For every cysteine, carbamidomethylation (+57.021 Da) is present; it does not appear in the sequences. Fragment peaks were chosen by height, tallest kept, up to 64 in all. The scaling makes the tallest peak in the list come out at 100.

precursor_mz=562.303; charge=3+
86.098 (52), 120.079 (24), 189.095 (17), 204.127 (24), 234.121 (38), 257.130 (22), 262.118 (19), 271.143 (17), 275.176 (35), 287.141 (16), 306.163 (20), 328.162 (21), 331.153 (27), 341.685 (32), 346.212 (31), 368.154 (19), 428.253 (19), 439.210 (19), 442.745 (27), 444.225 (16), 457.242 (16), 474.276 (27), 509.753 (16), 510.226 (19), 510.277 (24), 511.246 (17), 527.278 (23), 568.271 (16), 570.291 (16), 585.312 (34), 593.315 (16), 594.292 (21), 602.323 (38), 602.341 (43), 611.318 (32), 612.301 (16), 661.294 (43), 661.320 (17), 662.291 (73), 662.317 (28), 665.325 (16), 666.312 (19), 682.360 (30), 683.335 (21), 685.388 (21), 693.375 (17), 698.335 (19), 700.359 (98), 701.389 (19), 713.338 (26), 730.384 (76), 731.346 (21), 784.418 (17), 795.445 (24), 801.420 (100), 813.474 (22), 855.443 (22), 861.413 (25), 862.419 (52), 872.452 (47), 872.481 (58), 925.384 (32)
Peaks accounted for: 801.42: y8 | 700.36: b7 | 730.38: y7 | 86.10: imm(L/I) | 872.45: y9 | 602.32: y6 | 275.18: y3 | 611.32: b6-H2O | 346.21: y4 | 682.36: b7-H2O | 474.28: y5 | 510.28: b5-H2O | 795.45: b8-H2O | 855.44: y9-NH3 | 328.16: AQQ internal | 683.34: b7-NH3 | 511.25: b5-NH3 | 612.30: b6-NH3 | 287.14: b3 | 457.24: y5-NH3
Likeliest peptide: QSAQLTALAAQQQAAGK
Reliability: 0.99
Alternative assignments: -
Calculated monoisotopic mass: 1683.8904 Da; Cleavages seen: 9 of 16; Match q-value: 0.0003; From protein: Synapse-associated protein 1 (SYAP1, Q96A49); Residues: 211-227; Organism: Homo sapiens; Order not fixed by the main ion series: Q1-A3, Q4-A7, A15-K17

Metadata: The origin of the sample is Homo sapiens. Deep one-shot shotgun proteome profiling of an adult human dermal fibroblast cell line using a two-meter monolithic silica C18 capillary column without prefractionation. Triplicate measurements were merged to build a customised protein database for a project on iPS cells. Digest: trypsin. Measurements were performed with TripleTOF 5600 as the instrument.